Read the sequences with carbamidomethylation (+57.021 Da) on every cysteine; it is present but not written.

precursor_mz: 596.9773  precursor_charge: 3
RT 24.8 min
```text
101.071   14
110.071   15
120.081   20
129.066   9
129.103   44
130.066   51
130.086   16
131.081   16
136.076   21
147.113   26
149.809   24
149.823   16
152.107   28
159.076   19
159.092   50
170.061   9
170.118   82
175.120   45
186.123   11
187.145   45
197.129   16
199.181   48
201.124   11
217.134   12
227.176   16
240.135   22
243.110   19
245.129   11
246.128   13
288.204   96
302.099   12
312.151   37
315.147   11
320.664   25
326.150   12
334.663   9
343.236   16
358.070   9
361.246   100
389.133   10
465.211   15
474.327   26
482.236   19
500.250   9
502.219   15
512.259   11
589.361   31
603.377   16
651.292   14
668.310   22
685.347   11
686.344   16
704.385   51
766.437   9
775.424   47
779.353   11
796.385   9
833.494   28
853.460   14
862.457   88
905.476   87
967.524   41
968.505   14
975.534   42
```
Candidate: EKNQWQLSADDLK[+86.0368]K
Posterior probability: 0.90
Monoisotopic mass: 1787.9054 Da; Precursor error: +2.6 ppm; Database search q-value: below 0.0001; Taxon: Mus musculus; Measured neutral mass: 1787.910 Da; Order not shown by the fragments: E1-Q4, W5-Q6
Annotation:
147.113  y1
361.246  y2
474.327  y3
589.361  y4
704.385  y5
775.424  y6
862.457  y7
975.534  y8
500.250  b4
129.103  y1-H2O
130.086  y1-NH3
343.236  y2-H2O
240.135  b2-H2O
482.236  b4-H2O
668.310  b5-H2O
334.663  b5-H2O 2+
796.385  b6-H2O
302.099  int ADD
389.133  int SADD
101.071  immonium Q
159.092  immonium W

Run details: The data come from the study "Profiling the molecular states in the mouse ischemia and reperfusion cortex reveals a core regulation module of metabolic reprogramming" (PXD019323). The sample was sourced from Mus musculus. The study examines how lactate accumulating during the ischemia stage of ischemic stroke affects brain injury through protein lysine lactylation. Label-free proteome and lactylproteome profiling compared mouse ischemic cortex from sham mice, mice after 6 h ischemia, and mice after 1.5 h ischemia plus 24 h reperfusion, with three replicates per group. For digestion, trypsin was used. Instrument: Q Exactive Plus, HCD.